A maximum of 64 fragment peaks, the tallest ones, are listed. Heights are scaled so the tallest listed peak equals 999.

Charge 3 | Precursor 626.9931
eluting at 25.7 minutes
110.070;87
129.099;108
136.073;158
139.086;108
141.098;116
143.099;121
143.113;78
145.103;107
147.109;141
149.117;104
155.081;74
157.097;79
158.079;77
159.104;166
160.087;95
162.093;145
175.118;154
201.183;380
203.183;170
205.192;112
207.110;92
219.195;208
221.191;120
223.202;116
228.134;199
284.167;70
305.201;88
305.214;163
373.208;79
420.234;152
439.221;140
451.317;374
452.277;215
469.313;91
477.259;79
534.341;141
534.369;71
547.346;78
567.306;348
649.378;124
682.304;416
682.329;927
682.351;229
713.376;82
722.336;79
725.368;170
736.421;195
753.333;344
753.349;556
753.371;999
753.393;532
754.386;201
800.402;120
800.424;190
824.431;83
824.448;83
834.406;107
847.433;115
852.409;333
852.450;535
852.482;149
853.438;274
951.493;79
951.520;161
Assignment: (+304.21)-FDDAVVQSDM(+15.99)K(+304.21), probability 99%
Formula: C67[13C]14H131N19[15N]2O27S; Monoisotopic mass: 1877.9654 Da; Mass error: -4.2 ppm; Explained intensity: 33%; Protein match: Heat shock protein family A (Hsp70) member 8 (HSPA8, A0ABI7YYV4); Location: 87-97; Species: Felis catus; Measured neutral mass: 1877.957 Da
Fragment ions: 451.32 [y(1) +K(+304.21)], 713.38 [y(3) +DM(+15.99)], 800.40 [y(4) +S], 452.28 [b(1) +(+304.21)-F], 567.31 [b(2) +D], 682.33 [b(3) +D], 753.37 [b(4) +A], 852.45 [b(5) +V], 951.52 [b(6) +V], 649.38 [y(3)-CH4SO], 824.45 [a(5)], 305.21 [whole tag]

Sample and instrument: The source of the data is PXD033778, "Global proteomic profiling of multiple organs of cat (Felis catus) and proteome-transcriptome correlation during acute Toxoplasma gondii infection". The analysed material came from Felis catus. The sample: time: 7 days post-infection. Proteolysis: trypsin. Source instrument: TripleTOF 5600.